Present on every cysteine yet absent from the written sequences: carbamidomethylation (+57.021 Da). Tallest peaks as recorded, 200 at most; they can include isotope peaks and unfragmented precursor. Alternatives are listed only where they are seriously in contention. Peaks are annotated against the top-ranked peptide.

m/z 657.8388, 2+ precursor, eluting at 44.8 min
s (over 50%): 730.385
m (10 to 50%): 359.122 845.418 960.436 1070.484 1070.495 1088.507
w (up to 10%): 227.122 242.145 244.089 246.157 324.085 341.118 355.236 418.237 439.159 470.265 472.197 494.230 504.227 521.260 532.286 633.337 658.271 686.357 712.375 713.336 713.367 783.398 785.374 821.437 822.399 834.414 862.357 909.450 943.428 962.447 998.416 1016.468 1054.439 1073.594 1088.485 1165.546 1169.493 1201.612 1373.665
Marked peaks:
246.16	y_2
355.24	b_3
359.12	internal QDD
418.24	y_4
470.27	b_4
532.29	y_5
633.34	y_6
712.38	y_7-H2O
713.37	y_7-NH3
730.39	y_7
783.40	b_7
845.42	y_8
943.43	y_9-NH3
960.44	y_9
1070.48	y_10-H2O
1088.51	y_10
Candidates:
1. ILQDDPTNTAAR (99%)
Chemical formula: C54H91N17O21
Error: +4.2 ppm
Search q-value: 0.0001
Protein match: ER membrane protein complex subunit 2-A (emc2-a, Q6INS3)
Location: 113-124
Species: Xenopus laevis

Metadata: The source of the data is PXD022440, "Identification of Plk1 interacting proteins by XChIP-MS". Sample source (organism): Xenopus laevis. Sample details: material: chromatin immunoprecipitate from sperm nuclei replicated in egg extract; extract: formaldehyde cross-linked chromatin immunoprecipitation, in-gel tryptic digest. The protein sample was treated with trypsin for digestion. Spectra were acquired on TripleTOF 4600.